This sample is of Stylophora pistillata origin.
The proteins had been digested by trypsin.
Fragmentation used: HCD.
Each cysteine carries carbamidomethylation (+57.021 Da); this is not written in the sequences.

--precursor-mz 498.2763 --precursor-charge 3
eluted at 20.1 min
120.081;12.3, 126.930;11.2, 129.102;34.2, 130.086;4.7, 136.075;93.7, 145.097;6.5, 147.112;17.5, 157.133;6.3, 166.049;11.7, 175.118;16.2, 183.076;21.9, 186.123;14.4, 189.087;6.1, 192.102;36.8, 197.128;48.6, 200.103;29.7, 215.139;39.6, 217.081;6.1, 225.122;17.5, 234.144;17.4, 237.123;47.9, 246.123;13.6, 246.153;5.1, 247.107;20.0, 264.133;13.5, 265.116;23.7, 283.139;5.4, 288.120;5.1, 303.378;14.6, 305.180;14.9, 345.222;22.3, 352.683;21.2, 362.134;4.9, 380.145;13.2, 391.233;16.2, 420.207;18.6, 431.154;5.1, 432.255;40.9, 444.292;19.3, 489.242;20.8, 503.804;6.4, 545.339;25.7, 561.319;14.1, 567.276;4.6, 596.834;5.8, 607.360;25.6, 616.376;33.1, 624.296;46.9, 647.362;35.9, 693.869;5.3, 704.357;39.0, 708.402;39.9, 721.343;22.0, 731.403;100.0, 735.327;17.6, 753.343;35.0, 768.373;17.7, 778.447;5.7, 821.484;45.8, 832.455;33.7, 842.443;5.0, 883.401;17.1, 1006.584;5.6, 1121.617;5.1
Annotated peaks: 175.118 (y1 +R); 246.153 (y2 +A); 345.222 (y3 +V); 444.292 (y4 +V); 607.360 (y5 +Y); 708.402 (y6 +T); 821.484 (y7 +L); 503.804 (y9^2 +GK); 1121.617 (y10 +D); 561.319 (y10^2); 596.834 (y11^2 +A); 647.362 (y12^2 +T); 200.103 (b2 +AQ); 183.076 (b2-NH3); 283.139 (b3-H2O); 288.120 (int. TAD); 136.075 (Y immonium)
Peptide call: AQTADGKLTYVVAR
ID confidence: very strong, 99%
Calculated monoisotopic mass: 1491.8045 Da; Backbone bonds with an ion: 11 of 13; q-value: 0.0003; Protein: Golgi-associated plant pathogenesis-related protein 1 (GLIPR2, A0A2B4SD01); Protein positions: 383-396; Species: Stylophora pistillata; Stretches of unproven order: A1-Q2, G6-K7
Probably mixed in: EIEGFDASK, 2+, precursor 498.24. Ions: 147.112 (y1); 234.144 (y2); 305.180 (y3); 420.207 (y4); 567.276 (y5); 624.296 (y6); 753.343 (y7)